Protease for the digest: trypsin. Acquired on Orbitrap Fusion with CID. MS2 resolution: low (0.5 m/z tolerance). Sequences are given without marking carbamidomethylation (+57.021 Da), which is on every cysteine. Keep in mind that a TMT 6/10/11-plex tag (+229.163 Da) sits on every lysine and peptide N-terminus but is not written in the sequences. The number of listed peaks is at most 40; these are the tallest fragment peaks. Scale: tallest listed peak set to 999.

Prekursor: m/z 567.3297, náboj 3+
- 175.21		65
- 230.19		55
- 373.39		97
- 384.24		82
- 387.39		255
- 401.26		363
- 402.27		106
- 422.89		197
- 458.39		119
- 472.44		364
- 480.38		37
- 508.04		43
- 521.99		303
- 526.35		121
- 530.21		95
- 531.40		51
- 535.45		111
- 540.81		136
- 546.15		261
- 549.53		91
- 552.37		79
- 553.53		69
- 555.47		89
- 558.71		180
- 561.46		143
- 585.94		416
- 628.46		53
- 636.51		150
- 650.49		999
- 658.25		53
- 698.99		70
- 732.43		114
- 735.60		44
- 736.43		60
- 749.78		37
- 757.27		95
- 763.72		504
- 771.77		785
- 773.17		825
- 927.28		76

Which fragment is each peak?
y1 at 175.21; y3 at 401.26; y4 at 530.21; y5 at 658.25; y6 at 757.27; y8 at 927.28; b3^2 at 387.39; b4^2 at 422.89; b5^2 at 472.44; b6^2 at 521.99; b7^2 at 585.94; b8^2 at 650.49; b10^2 at 763.72; y3-NH3 at 384.24; p-H2O^3 at 561.46; y3 iso1 at 402.27

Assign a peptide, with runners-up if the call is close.
GKEAVVQEPER - confident, 99%

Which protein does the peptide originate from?
Probable ATP-dependent RNA helicase DDX27 (DDX27, Q96GQ7), residues 609 to 619.